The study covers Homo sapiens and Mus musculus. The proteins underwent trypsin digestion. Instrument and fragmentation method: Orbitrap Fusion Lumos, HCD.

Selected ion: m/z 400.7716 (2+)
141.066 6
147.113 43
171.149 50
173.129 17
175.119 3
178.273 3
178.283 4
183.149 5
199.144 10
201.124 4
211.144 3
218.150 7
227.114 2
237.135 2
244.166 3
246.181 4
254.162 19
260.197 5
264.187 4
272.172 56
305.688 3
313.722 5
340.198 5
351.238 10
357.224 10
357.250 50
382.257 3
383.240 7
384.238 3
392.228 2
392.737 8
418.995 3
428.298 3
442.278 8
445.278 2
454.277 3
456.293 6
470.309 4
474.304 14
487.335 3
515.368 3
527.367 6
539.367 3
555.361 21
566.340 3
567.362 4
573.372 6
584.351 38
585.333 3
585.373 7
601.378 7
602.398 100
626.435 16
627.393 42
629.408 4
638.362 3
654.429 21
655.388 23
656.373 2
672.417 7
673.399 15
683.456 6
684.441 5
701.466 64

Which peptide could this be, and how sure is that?
VVSRLVK
Estimated confidence: very high

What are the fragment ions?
{"y1": 147.113, "a2": 171.149, "b2": 199.144, "y2": 246.181, "y6 2+": 351.238, "b4": 442.278, "internal VSRL": 456.293, "y4": 515.368, "a5": 527.367, "b5": 555.361, "y5-NH3": 585.373, "y5": 602.398, "a6": 626.435, "b6": 654.429, "y6-H2O": 683.456, "y6-NH3": 684.441, "y6": 701.466}
Likely also present: SLRLNAK [z=2] - b2 201.124, y2 218.150, b3 357.224, y4 445.278, b4 470.309, b5 584.351, y5 601.378, b6 655.388